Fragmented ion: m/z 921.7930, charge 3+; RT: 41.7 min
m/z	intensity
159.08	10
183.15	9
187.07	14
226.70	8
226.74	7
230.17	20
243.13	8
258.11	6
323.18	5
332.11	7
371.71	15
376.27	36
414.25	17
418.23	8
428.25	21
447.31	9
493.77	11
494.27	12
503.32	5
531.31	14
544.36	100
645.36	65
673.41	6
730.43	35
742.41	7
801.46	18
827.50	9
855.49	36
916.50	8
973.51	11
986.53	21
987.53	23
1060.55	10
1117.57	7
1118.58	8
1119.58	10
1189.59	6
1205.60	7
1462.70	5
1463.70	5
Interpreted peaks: 376.27 [y1], 447.31 [y2], 544.36 [y3], 673.41 [y4], 730.43 [y5], 801.46 [y6], 916.50 [y7], 973.51 [y8], 1060.55 [y9], 1189.59 [y10], 418.23 [b2], 531.31 [b3], 645.36 [b4], 742.41 [b5], 855.49 [b6], 986.53 [b7], 1117.57 [b8], 503.32 [a3], 827.50 [a6], 159.08 [internal SA], 187.07 [internal GE], 243.13 [internal EL], 258.11 [internal AGE], 230.17 [tag ion], 987.53 [b7 M+1], 1118.58 [b8 M+1], 1119.58 [b8 M+2]
Rank 1: (+229.16)-MGINPIMMSAGELESGN(+0.98)AGEPAK(+229.16) (99%)
Modified residues: a TMT 6/10/11-plex tag on the N-terminus, deamidation on N17 and a TMT 6/10/11-plex tag on K23
Elemental formula: C111[13C]8H197N27[15N]2O39S3
Calculated mass: 2762.3695 Da
Precursor error: -4.4 ppm
Backbone bonds with an ion: 17 of 22
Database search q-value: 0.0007
Residues the ladder does not order: M1-G2, S9-L13

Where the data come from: Organism: Arabidopsis thaliana. Sample details: material: whole seedlings. Digestion: trypsin. The spectra come from Q Exactive, and fragmentation was by HCD.